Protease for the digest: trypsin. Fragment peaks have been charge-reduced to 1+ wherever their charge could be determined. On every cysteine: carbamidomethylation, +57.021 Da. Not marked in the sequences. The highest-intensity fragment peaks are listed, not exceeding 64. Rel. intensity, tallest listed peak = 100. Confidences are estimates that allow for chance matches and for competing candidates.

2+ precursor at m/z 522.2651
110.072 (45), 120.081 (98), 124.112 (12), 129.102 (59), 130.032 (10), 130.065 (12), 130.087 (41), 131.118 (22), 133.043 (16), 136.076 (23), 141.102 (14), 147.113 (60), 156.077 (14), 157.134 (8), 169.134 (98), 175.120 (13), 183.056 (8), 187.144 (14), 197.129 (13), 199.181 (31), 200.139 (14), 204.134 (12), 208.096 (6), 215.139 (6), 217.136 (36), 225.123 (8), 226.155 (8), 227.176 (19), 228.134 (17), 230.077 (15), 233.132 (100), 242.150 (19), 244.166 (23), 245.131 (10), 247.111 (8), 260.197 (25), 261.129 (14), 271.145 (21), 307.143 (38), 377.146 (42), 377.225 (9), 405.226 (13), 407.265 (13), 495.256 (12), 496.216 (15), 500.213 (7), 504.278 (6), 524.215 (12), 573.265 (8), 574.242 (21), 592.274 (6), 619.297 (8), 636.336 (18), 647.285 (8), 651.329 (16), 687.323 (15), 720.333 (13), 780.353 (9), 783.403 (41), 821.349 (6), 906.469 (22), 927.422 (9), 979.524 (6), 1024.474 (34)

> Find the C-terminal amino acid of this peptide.
Lysine [K].

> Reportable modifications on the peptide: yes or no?
Yes, the peptide is modified: oxidation on M1.

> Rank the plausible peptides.
1) M(ox)LFDNFLK (confidence 0.99)

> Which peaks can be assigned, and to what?
* 120.081 = F immonium
* 129.102 = y1-H2O
* 130.087 = y1-NH3
* 147.113 = y1
* 197.129 = b2-CH4SO
* 233.132 = a2
* 260.197 = y2
* 261.129 = b2
* 377.146 = int. FDN
* 407.265 = y3
* 504.278 = y4-NH3
* 524.215 = int. FDNF
* 573.265 = b5-CH4SO
* 636.336 = y5
* 720.333 = b6-CH4SO
* 783.403 = y6